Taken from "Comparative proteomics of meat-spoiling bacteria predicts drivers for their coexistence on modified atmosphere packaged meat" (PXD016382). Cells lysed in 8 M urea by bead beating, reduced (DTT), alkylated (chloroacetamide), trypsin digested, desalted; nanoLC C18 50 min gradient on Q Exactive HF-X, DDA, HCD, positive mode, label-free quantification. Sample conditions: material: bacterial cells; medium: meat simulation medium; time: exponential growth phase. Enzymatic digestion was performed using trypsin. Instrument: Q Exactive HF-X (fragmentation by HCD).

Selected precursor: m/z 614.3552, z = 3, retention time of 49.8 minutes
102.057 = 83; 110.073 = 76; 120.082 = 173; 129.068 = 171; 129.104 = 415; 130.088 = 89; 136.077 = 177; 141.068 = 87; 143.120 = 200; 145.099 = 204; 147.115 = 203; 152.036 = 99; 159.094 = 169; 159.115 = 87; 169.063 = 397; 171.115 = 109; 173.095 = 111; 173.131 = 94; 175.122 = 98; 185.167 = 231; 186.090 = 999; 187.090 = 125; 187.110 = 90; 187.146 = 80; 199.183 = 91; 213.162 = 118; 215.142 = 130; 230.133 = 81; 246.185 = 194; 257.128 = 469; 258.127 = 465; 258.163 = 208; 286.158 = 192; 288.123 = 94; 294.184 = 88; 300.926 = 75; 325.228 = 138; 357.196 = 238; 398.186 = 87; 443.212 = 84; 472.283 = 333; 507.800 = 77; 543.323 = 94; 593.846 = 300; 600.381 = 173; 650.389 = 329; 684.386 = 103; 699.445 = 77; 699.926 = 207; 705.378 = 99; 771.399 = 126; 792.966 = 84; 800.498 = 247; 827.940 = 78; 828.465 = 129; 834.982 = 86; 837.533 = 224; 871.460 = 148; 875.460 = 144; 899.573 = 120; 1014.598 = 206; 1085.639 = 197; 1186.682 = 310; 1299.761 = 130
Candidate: GQAWVITADVTVKPEVK
Match confidence: 99%
Matched intensity: 73%; Taxon: Carnobacterium divergens; Precursor neutral mass: 1840.044 Da; Residues the ladder does not order: G1-Q2, P14-E15
Marked peaks: 102.057 E immonium; 129.104 y1-H2O; 130.088 y1-NH3; 145.099 internal TA-CO; 147.115 y1; 159.094 W immonium; 169.063 b2-NH3; 173.095 internal TA; 185.167 internal VI-CO; 186.090 b2; 187.146 internal IT-CO; 213.162 internal VI; 215.142 internal IT; 230.133 internal AW-CO; 246.185 y2; 257.128 b3; 258.127 internal AW; 258.163 internal WV-CO; 286.158 internal WV; 288.123 internal TAD; 325.228 internal VKP; 357.196 internal AWV; 443.212 b4; 472.283 y4; 507.800 y9^2; 543.323 y10^2; 593.846 y11^2; 600.381 y5; 650.389 y12^2; 699.445 y6; 699.926 y13^2; 792.966 y14^2; 800.498 y7; 899.573 y8; 1014.598 y9; 1085.639 y10; 1186.682 y11; 1299.761 y12